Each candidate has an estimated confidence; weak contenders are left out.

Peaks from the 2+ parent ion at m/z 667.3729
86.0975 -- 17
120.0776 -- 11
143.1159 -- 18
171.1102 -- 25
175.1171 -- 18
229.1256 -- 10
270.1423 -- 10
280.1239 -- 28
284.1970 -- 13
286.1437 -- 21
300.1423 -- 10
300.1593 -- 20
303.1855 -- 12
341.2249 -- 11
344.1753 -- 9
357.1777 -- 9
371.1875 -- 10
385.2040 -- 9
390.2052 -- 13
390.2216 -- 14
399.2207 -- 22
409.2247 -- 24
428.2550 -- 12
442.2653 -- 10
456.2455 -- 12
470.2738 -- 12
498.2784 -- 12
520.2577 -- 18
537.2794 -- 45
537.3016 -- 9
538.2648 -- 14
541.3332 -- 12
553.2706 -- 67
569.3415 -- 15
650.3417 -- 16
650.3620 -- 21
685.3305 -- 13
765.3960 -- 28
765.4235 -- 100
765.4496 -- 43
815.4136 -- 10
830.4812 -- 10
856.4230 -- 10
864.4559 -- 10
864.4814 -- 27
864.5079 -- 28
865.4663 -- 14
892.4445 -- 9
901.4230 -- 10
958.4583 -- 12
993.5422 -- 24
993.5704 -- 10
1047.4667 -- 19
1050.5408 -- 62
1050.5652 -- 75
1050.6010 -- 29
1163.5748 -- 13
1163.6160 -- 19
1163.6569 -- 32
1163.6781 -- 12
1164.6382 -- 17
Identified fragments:
| m/z | ion |
|---|---|
| 175.1171 | y1 +R |
| 390.2052 | y4 +SGA |
| 553.2706 | y5 +Y |
| 765.4235 | y7 +VL |
| 864.4814 | y8 +V |
| 993.5422 | y9 +E |
| 1050.5652 | y10 +G |
| 1163.6569 | y11 +L |
| 171.1102 | b2 +AV |
| 284.1970 | b3 +L |
| 341.2249 | b4 +G |
| 229.1256 | y2-NH3 |
| 143.1159 | a2 |
| 385.2040 | int GEVV |
| 399.2207 | int VLGE |
| 86.0975 | imm(L/I) |
Candidate peptides:
* AVLGEVVLYSGAR [high, 90%]
* GILGTLNKSTSSR [very low, 5%]
Modifications: none
Calculated monoisotopic mass: 1332.7402 Da
Cleavages seen: 8 of 12
Neutral mass: 1332.731 Da
Order not shown by the fragments: A1-V2, V7-L8, S10-A12

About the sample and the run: Organism: Homo sapiens. For digestion, trypsin was used. Spectra were acquired on TripleTOF 5600.